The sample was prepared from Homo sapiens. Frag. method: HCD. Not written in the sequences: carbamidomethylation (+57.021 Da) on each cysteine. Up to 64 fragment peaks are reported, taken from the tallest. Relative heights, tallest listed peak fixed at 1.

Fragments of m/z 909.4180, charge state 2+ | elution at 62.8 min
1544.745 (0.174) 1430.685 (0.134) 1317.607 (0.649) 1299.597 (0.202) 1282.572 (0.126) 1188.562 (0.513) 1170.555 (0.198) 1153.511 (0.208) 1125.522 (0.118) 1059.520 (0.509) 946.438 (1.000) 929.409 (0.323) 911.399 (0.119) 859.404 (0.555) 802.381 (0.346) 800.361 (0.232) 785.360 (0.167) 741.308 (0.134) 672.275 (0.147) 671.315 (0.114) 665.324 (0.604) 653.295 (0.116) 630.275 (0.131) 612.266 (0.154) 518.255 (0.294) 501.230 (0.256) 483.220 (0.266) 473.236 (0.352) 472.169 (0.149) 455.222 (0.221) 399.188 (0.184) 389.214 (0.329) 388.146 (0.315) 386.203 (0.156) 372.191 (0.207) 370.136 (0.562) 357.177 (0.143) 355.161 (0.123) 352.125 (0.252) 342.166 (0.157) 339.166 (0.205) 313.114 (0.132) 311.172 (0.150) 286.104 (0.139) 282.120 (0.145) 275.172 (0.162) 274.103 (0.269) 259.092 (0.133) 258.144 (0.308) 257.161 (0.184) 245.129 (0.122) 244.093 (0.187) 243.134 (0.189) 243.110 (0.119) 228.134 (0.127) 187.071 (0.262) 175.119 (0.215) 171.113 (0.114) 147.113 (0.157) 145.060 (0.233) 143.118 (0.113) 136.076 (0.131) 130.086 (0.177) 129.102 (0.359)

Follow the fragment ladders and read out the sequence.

At charge 2+, a precursor m/z of 909.4180 gives a neutral mass of 1816.821 Da.

Start at 19.018 (water plus a proton) and follow the y series from the C-terminus:
y1 147.113: +128.095 = K
y2 275.172: +128.059 = Q
y3 389.214: +114.042 = N
y4 518.255: +129.041 = E
y5 665.324: +147.069 = F
y6 802.381: +137.057 = H
y7 859.404: +57.023 = G
y8 946.438: +87.034 = S
y9 1059.520: +113.082 = L/I
y10 1188.562: +129.042 = E
y11 1317.607: +129.045 = maybe E
y12 1430.685: +113.078 = L/I
y ion 1544.745: +114.060 = maybe N, or G + G
What remains between the final y ion and the whole peptide (MH+)? 273.08 = a stretch of undetermined residues

Take a proton (1.007) as the start and read the b series from the N-terminus:
b2 145.060: +144.053 = maybe G + S; order not shown
b3 274.103: +129.043 = E
b ion 388.146: +114.043 = maybe N, or G + G
b ion 501.230: +113.084 = L/I
b ion 630.275: +129.045 = maybe E
b ion 1153.511: +523.236 = a stretch of undetermined residues

The steps fix [gap 144.053]E[gap 114.043]L[gap 129.045]ELSGHFENQK, where a mass stands for residues that they leave open. L stands for leucine or isoleucine, which have the same mass.

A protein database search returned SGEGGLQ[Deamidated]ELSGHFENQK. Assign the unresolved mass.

144.053: SG, 144.053 by calculation
114.043: GG, 114.043 by calculation
129.045: Q[Deamidated], 129.043 by calculation
The peptide's calculated mass is 1816.823 Da.

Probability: 0.99
Peak annotations: 129.10 y1-H2O, 130.09 y1-NH3, 143.12 GL-CO internal, 145.06 b2, 147.11 y1, 171.11 GL internal, 187.07 GE internal, 228.13 GGL internal, 243.11 NQ internal, 243.13 LQ[Deamidated] internal, 244.09 EN internal, 257.16 y2-H2O, 258.14 y2-NH3, 259.09 Q[Deamidated]E internal, 274.10 b3, 275.17 y2, 282.12 SGH internal, 313.11 b4-H2O, 357.18 EGGL internal, 370.14 b5-H2O, 372.19 y3-NH3, 388.15 b5, 389.21 y3, 473.24 a6, 483.22 b6-H2O, 501.23 b6, 518.26 y4, 612.27 b7-H2O, 630.28 b7, 665.32 y5, 741.31 b8-H2O, 785.36 y6-NH3, 802.38 y6, 859.40 y7, 929.41 y8-NH3, 946.44 y8, 1059.52 y9, 1125.52 a12, 1153.51 b12, 1170.56 y10-H2O, 1188.56 y10, 1282.57 b13-H2O, 1299.60 y11-H2O, 1317.61 y11, 1430.69 y12, 1544.75 y14